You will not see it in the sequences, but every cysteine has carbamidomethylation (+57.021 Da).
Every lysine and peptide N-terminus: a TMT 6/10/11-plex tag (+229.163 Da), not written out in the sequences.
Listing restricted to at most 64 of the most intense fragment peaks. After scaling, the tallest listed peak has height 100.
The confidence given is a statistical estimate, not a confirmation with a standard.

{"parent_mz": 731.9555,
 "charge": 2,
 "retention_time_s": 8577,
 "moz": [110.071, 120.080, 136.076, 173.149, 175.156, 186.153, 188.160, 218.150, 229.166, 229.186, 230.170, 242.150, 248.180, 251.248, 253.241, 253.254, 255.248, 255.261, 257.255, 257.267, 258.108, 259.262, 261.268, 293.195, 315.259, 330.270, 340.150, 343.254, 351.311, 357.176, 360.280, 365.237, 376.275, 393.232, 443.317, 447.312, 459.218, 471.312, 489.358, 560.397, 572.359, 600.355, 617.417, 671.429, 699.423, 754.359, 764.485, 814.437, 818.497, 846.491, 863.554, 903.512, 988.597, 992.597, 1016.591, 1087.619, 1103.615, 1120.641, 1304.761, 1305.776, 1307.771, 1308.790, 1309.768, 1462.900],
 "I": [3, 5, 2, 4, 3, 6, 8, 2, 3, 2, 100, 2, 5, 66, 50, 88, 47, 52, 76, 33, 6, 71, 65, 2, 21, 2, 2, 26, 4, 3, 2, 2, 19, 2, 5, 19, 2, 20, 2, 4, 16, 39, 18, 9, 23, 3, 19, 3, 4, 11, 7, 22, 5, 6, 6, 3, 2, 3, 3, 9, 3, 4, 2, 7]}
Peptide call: LQEVFGIAK
Probability: 0.99
PTMs: only the fixed ones
Molecular formula: C63[13C]8H117N13[15N]2O17
Mass error: +0.2 ppm
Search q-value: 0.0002
Protein's organism: Mytilus galloprovincialis
Order taken from the database: none
Assignments: 376.275 y1 | 447.312 y2 | 560.397 y3 | 617.417 y4 | 764.485 y5 | 863.554 y6 | 992.597 y7 | 343.254 b1 | 471.312 b2 | 600.355 b3 | 699.423 b4 | 846.491 b5 | 903.512 b6 | 1016.591 b7 | 315.259 a1 | 443.317 a2 | 572.359 a3 | 671.429 a4 | 818.497 a5 | 988.597 a7 | 1462.900 p | 242.150 internal GIA | 357.176 internal QEV | 120.080 immonium F | 230.170 cleaved tag

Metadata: Taxon: Mytilus galloprovincialis. Experimental condition: material: oocytes; multiplexed conditions: seawater control, DMSO 1.5 M, ethylene glycol 1.5 M, each cryoprotectant with flash freezing or monitored slow freezing; fraction: 7. Proteins were cut into peptides with trypsin. Instrument for these spectra: LTQ Orbitrap Elite.